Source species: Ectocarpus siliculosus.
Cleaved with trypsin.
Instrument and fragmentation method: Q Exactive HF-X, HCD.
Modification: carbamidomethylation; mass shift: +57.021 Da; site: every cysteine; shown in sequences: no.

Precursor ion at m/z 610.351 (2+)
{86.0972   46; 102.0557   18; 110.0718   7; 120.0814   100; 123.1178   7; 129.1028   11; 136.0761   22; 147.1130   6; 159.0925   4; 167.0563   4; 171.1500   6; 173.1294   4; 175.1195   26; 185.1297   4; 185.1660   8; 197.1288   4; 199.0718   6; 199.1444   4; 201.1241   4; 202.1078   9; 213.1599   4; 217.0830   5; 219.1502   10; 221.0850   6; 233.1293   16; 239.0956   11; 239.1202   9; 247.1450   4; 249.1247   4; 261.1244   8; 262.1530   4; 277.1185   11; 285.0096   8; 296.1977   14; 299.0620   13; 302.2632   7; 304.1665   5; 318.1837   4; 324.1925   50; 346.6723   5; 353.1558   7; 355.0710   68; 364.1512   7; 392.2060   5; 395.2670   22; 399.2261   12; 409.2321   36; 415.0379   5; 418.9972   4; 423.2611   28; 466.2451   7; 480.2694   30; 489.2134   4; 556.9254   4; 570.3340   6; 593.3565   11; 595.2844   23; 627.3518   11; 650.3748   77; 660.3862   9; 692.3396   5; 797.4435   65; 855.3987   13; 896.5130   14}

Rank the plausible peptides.
[Gln->pyro-Glu]-QLVVFGLAPHR
How sure: high
Next best: n/a

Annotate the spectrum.
120.0814 -> immonium F, 650.3748 -> y_6, 797.4435 -> y_7, 324.1925 -> b_3, 86.0972 -> immonium L/I, 409.2321 -> y_3, 480.2694 -> y_4, 423.2611 -> b_4, 175.1195 -> y_1, 395.2670 -> a_4, 896.5130 -> y_8, 296.1977 -> a_3, 399.2261 -> y_7++, 593.3565 -> y_5, 627.3518 -> b_6, 219.1502 -> int VF-CO, 185.1660 -> int LV-CO, 110.0718 -> immonium H, 570.3340 -> b_5, 171.1500 -> int VV-CO, 304.1665 -> int VFG, 392.2060 -> y_3-NH3, 318.1837 -> int FGL, 197.1288 -> a_2, 247.1450 -> int VF, 185.1297 -> int LA, 213.1599 -> int LV, 199.1444 -> int VV

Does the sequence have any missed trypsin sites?
None were missed.

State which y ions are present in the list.
y1, y3, y4, y5, y6, y7 and y8.

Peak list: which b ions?
b3, b4, b5 and b6.

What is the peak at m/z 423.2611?
Ion: b_4. m/z: 423.2611. Corresponds to the first 4 residues (QLVV), charge 1+.